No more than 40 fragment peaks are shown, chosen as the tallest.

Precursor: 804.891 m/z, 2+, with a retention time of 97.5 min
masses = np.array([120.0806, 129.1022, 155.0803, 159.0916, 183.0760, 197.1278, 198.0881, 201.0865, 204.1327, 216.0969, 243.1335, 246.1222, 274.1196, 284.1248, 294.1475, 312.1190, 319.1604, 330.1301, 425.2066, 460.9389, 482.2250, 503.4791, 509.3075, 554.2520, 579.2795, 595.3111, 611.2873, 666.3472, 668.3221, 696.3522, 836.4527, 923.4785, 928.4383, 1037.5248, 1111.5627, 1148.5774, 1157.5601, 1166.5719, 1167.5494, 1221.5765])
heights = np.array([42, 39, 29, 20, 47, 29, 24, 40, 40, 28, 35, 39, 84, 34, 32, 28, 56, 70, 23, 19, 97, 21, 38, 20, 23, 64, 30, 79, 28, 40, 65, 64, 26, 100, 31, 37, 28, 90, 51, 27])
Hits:
- EAELENSGLALYDGK - 0.99
Modified residues: none
Formula: C69H109N17O27
Theoretical neutral mass: 1607.7679 Da
Intensity explained: 56%
Backbone bonds with an ion: 11 of 14
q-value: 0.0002
Protein match: Zinc finger CCHC domain-containing protein 8 (ZCCHC8, Q6NZY4)
Position in protein: 325-339
Observed mass: 1607.767 Da
Residues whose order the peaks leave open: E1-A2, G8-L9, G14-K15
What each peak is:
m/z 129.1022: y1-H2O+
m/z 183.0760: b2-H2O+
m/z 201.0865: b2+
m/z 204.1327: y2+
m/z 243.1335: int(EL)
m/z 312.1190: b3-H2O+
m/z 319.1604: y3+
m/z 330.1301: b3+
m/z 425.2066: b4-H2O+
m/z 482.2250: y4+
m/z 554.2520: b5-H2O+
m/z 595.3111: y5+
m/z 666.3472: y6+
m/z 836.4527: y8+
m/z 923.4785: y9+
m/z 1037.5248: y10+
m/z 1166.5719: y11+

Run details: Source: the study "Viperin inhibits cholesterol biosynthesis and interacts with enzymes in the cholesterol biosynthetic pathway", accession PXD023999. The biological material was derived from Homo sapiens. Conditions of this sample: strain: HEK293T; material: cells; genotype: 3x-FLAG-viperin overexpression; treatment: anti-FLAG pull-down; extract: anti-FLAG immunoprecipitation. The digest was prepared with trypsin. How were the spectra acquired? On Orbitrap Fusion, using HCD.